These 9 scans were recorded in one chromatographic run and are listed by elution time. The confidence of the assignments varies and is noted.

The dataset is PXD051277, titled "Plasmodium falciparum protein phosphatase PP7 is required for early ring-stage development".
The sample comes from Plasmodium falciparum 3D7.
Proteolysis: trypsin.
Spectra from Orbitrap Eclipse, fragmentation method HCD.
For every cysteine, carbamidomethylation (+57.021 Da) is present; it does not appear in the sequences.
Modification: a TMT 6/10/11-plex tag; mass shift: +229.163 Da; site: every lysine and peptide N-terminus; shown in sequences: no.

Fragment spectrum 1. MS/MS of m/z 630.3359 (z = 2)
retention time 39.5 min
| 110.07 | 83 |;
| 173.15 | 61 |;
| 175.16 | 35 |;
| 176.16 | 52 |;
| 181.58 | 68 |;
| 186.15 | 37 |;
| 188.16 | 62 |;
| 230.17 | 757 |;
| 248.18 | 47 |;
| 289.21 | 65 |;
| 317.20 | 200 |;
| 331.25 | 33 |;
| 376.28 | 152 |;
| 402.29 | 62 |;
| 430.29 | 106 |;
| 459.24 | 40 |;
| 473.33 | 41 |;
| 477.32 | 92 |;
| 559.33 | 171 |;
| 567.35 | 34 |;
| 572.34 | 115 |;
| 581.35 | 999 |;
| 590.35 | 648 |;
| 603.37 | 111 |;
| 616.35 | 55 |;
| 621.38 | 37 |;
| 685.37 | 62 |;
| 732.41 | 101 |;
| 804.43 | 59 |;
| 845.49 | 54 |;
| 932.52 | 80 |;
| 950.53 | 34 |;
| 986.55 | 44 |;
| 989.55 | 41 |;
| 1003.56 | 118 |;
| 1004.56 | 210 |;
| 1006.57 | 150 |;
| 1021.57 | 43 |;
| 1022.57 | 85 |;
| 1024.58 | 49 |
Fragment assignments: {"230.17": "intact tag", "289.21": "a1", "317.20": "b1", "376.28": "y1", "402.29": "a2", "430.29": "b2", "477.32": "y2", "559.33": "b3", "581.35": "p-98^2", "603.37": "y4-98", "616.35": "b4", "685.37": "b5-98", "732.41": "y5-98", "845.49": "y6-98"}
Candidate: SIEGS[Phospho]TK (98%)
Molecular formula: C45[13C]8H93N10[15N]2O20P
Matched intensity: 56%
Bonds covered: 6 of 6
Taxon: Plasmodium falciparum
Precursor neutral mass: 1258.657 Da

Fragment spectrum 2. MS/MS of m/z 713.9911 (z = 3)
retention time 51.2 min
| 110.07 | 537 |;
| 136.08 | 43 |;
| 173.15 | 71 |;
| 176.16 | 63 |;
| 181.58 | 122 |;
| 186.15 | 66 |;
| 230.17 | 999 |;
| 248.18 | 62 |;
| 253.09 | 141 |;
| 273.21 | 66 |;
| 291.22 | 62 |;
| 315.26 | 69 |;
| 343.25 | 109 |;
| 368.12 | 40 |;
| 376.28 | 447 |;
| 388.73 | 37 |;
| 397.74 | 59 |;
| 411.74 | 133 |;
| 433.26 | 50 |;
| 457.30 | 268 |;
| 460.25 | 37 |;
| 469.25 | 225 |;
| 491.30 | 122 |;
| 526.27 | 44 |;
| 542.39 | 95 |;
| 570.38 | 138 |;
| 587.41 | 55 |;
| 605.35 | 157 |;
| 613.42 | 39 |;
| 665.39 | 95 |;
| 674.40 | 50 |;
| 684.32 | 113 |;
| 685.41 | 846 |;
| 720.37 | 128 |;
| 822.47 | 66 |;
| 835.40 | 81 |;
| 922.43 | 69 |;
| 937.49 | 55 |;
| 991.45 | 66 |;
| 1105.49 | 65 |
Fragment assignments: {"110.07": "imm. H", "230.17": "intact tag", "253.09": "internal-DH", "315.26": "a1", "343.25": "b1", "368.12": "internal-DHD", "376.28": "y1", "411.74": "b5^2", "457.30": "b2", "460.25": "b6-18^2", "469.25": "b6^2", "491.30": "y2", "526.27": "b7^2", "542.39": "a3", "570.38": "b3", "605.35": "y3", "685.41": "b4", "720.37": "y4", "822.47": "b5", "835.40": "y5", "922.43": "y6", "937.49": "b6", "991.45": "y7-98", "1105.49": "y8-98"}
Candidate: LNIDHDNS[Phospho]SDDNDK (85%) / LNIDHDNSS[Phospho]DDNDK (10%)
Localization is not certain.
Molecular formula: C78[13C]8H137N22[15N]2O37P
Matched intensity: 82%
Bonds covered: 13 of 13
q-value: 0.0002
Taxon: Plasmodium falciparum
Precursor neutral mass: 2138.951 Da

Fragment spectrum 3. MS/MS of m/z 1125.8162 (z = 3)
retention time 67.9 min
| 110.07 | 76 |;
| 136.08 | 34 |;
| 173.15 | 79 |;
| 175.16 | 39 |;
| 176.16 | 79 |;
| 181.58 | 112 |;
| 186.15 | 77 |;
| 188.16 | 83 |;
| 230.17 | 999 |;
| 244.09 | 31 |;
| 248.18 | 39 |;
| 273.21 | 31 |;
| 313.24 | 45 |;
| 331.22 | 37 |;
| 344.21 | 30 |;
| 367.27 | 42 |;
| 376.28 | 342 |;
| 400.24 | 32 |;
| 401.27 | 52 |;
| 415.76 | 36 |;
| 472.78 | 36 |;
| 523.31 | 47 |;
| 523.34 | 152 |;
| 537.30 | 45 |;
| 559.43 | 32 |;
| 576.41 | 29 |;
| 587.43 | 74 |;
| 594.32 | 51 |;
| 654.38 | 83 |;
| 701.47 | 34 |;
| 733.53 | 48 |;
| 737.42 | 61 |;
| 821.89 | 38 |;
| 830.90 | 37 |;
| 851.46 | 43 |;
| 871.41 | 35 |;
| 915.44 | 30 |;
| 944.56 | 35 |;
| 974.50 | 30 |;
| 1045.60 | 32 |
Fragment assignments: {"230.17": "intact tag", "376.28": "y1", "415.76": "b3^2", "472.78": "b4^2", "523.34": "y2", "537.30": "b5^2", "559.43": "a1", "587.43": "b1", "594.32": "b6^2", "654.38": "y3", "701.47": "b2", "737.42": "y4-64", "821.89": "b10-17^2", "851.46": "y5-64", "944.56": "b4"}
Candidate: KNENENENNDEES[Phospho]DNM[Oxidation]NM[Oxidation]MFK (85%)
Molecular formula: C124[13C]12H215N33[15N]3O55PS3
Matched intensity: 63%
Bonds covered: 9 of 20
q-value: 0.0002
Taxon: Plasmodium falciparum
Precursor neutral mass: 3374.427 Da

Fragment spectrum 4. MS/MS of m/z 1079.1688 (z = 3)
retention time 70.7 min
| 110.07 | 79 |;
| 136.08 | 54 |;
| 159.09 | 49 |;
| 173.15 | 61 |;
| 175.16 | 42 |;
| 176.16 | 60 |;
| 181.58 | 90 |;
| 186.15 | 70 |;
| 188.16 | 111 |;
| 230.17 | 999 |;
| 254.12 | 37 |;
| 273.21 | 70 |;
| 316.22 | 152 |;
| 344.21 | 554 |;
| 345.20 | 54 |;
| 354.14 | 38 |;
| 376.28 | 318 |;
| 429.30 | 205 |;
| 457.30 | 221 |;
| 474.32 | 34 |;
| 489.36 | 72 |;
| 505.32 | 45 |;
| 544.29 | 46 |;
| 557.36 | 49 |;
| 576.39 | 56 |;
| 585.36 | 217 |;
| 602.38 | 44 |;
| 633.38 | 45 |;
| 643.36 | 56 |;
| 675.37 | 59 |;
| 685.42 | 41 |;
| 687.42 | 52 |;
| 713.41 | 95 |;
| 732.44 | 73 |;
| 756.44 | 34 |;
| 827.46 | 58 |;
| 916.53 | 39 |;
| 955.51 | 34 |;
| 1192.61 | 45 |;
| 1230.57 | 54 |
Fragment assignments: {"136.08": "imm. Y", "159.09": "imm. W", "230.17": "intact tag", "316.22": "a1", "344.21": "b1", "376.28": "y1", "429.30": "a2", "457.30": "b2", "489.36": "y2", "557.36": "a3", "576.39": "y3", "585.36": "b3", "675.37": "y9-98^2", "685.42": "a4", "687.42": "y4-18", "713.41": "b4", "827.46": "b5", "916.53": "y6-98", "955.51": "b6", "1230.57": "b8"}
Candidate: NIQQNQCDQWEDNRYT[Phospho]QESIK (85%) / NIQQNQCDQWEDNRYTQES[Phospho]IK (10%)
Localization is not certain.
Molecular formula: C127[13C]8H210N37[15N]2O49PS
Matched intensity: 75%
Bonds covered: 10 of 20
Taxon: Plasmodium falciparum
Precursor neutral mass: 3234.485 Da

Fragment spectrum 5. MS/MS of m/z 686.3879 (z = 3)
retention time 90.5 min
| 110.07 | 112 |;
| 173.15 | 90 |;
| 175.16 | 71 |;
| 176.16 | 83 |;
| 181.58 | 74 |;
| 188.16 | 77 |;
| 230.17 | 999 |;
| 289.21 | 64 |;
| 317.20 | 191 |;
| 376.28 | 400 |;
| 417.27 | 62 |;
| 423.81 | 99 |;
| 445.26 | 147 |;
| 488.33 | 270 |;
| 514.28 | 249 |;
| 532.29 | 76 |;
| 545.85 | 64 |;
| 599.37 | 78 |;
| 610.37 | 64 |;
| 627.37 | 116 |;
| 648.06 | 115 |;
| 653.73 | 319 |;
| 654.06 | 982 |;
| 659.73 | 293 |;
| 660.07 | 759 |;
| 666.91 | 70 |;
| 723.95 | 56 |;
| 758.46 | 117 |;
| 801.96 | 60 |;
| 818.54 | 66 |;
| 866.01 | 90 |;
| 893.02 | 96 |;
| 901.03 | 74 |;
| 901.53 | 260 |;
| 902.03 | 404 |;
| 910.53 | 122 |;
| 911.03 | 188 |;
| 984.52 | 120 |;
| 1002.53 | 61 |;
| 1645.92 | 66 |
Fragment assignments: {"230.17": "intact tag", "289.21": "a1", "317.20": "b1", "376.28": "y1", "417.27": "a2", "423.81": "y3^2", "445.26": "b2", "488.33": "y4^2", "514.28": "b3-98", "545.85": "y5^2", "610.37": "y6^2", "627.37": "b4-98", "653.73": "p-98^3", "666.91": "y7^2", "984.52": "b7-98"}
Candidate: SQS[Phospho]IIEDELKK (99%)
Molecular formula: C79[13C]12H157N17[15N]3O30P
Matched intensity: 42%
Bonds covered: 8 of 10
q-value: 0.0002
Taxon: Plasmodium falciparum
Precursor neutral mass: 2056.142 Da

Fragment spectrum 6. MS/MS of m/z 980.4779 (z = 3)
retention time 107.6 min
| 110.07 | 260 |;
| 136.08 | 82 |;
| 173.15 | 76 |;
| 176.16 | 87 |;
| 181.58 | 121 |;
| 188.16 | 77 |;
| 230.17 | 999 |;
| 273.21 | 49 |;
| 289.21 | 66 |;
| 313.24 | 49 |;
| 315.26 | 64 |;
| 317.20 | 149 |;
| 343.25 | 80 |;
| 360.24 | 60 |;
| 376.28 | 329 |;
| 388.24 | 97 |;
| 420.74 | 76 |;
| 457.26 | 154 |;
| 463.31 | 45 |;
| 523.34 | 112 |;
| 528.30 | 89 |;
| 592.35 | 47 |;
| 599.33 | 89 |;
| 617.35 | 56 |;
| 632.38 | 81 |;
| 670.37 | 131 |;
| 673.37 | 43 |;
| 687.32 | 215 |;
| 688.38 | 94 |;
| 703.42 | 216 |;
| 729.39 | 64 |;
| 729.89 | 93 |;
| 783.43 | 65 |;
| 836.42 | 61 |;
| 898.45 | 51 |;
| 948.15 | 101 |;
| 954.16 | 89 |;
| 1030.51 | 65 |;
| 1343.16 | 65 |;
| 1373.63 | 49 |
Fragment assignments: {"230.17": "intact tag", "289.21": "a1", "317.20": "b1", "360.24": "a2", "376.28": "y1", "388.24": "b2", "457.26": "b3-98", "523.34": "y2", "528.30": "b4-98", "599.33": "b5-98", "670.37": "b6-98", "729.39": "y8^2", "729.89": "y8^2 M+1", "783.43": "y4", "898.45": "y5"}
Candidate: SAS[Phospho]AAAILEEDDSKDDMEFK (90%) / SASAAAILEEDDS[Phospho]KDDMEFK (5%)
Localization is not certain.
Molecular formula: C114[13C]12H203N25[15N]3O47PS
Matched intensity: 53%
Bonds covered: 7 of 19
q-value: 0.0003
Taxon: Plasmodium falciparum
Precursor neutral mass: 2938.412 Da

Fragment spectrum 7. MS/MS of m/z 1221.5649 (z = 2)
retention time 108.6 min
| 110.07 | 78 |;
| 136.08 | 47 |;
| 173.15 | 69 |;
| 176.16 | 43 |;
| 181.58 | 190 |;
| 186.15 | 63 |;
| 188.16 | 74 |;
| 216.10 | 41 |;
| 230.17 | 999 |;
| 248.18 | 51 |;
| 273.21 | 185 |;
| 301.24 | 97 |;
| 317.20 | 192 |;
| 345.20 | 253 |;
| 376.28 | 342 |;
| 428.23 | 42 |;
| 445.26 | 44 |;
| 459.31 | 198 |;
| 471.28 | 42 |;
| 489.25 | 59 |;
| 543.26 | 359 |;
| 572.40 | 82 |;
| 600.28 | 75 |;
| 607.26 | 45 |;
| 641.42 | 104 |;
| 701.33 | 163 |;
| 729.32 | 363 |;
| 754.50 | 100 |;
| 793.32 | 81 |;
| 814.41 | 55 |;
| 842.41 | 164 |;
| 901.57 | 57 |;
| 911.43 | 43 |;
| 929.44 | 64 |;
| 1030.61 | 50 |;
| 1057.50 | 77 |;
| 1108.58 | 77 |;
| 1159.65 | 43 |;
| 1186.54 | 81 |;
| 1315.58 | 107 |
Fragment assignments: {"230.17": "intact tag", "317.20": "a1", "345.20": "b1", "376.28": "y1", "428.23": "b2-64", "459.31": "y2-64", "543.26": "b3-64", "572.40": "y3-64", "600.28": "b4-64", "607.26": "b3", "729.32": "b5-64", "793.32": "b5", "842.41": "b6-64", "929.44": "b7-64", "1057.50": "b8-64", "1186.54": "b9-64", "1315.58": "b10-64"}
Candidate: DM[Oxidation]DGEISQEEFLS[Phospho]IM[Oxidation]K (50%) / DM[Oxidation]DGEIS[Phospho]QEEFLSIM[Oxidation]K (35%)
Localization is not certain.
Precursor neutral mass: 2441.115 Da

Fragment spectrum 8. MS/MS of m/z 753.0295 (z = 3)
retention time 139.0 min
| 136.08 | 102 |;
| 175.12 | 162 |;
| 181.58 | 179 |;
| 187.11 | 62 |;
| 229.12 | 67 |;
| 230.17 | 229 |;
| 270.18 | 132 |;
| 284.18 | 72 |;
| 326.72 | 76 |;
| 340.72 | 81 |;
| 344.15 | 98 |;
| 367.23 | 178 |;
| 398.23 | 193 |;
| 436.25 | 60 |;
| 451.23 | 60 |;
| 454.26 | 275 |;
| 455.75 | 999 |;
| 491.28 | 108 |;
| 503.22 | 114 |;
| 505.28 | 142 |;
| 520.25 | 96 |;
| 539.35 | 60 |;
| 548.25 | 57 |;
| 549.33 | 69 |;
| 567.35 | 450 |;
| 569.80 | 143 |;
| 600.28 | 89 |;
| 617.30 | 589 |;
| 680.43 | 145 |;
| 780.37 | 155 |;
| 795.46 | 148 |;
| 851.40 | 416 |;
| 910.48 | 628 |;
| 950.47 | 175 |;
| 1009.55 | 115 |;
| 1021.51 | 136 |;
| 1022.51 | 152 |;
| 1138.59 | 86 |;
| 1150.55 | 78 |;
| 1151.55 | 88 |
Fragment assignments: {"136.08": "imm. Y", "175.12": "y1", "229.12": "internal-ID", "230.17": "intact tag", "284.18": "b3^2", "340.72": "b4^2", "344.15": "internal-IDD", "367.23": "b1", "398.23": "b5^2", "436.25": "b2-18", "451.23": "y3", "454.26": "b2", "455.75": "b6^2", "505.28": "b7^2", "520.25": "y4-98", "539.35": "a3", "549.33": "b3-18", "567.35": "b3", "569.80": "b8^2", "617.30": "y5-98", "680.43": "b4", "780.37": "y6-98", "795.46": "b5", "851.40": "y7-98", "910.48": "b6", "950.47": "y8-98", "1009.55": "b7", "1021.51": "y9-98", "1022.51": "y9-98 M+1", "1138.59": "b8", "1150.55": "y10-98", "1151.55": "y10-98 M+1"}
Candidate: HSLIDDVEAVAYPS[Phospho]FER (99%)
Molecular formula: C95[13C]4H151N23[15N]O34P
Matched intensity: 89%
Bonds covered: 10 of 16
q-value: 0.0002
Taxon: Plasmodium falciparum
Precursor neutral mass: 2256.067 Da

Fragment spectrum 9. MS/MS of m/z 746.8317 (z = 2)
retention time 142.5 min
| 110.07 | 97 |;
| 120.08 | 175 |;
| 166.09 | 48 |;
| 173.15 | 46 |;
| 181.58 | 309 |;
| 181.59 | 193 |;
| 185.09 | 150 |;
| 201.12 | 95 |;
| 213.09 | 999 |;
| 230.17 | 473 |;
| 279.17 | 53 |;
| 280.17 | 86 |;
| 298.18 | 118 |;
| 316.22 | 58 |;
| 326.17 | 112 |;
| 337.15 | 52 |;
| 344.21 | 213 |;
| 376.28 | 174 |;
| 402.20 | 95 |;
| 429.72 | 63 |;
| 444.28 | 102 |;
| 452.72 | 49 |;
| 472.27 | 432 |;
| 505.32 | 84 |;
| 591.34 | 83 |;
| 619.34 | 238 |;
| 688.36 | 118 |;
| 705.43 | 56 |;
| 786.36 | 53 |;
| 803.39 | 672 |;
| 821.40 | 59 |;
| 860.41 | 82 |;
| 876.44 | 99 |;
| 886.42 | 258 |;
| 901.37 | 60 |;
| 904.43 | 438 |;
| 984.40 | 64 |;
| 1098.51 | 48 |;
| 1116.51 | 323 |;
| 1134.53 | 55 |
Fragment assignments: {"120.08": "imm. F", "166.09": "y1", "185.09": "internal-PD-28", "213.09": "internal-PD", "230.17": "intact tag", "279.17": "y2", "316.22": "a1", "326.17": "internal-PDI", "344.21": "b1", "444.28": "a2", "472.27": "b2", "591.34": "a3", "619.34": "b3", "688.36": "b4-98", "803.39": "b5-98", "901.37": "b5", "904.43": "b6-98", "984.40": "b6-18", "1116.51": "b8-98"}
Candidate: NQFS[Phospho]DTPDIF (90%) / NQFSDT[Phospho]PDIF (5%)
Localization is not certain.
Molecular formula: C61[13C]4H95N13[15N]O24P
Matched intensity: 69%
Bonds covered: 6 of 9
Taxon: Plasmodium falciparum
Precursor neutral mass: 1491.649 Da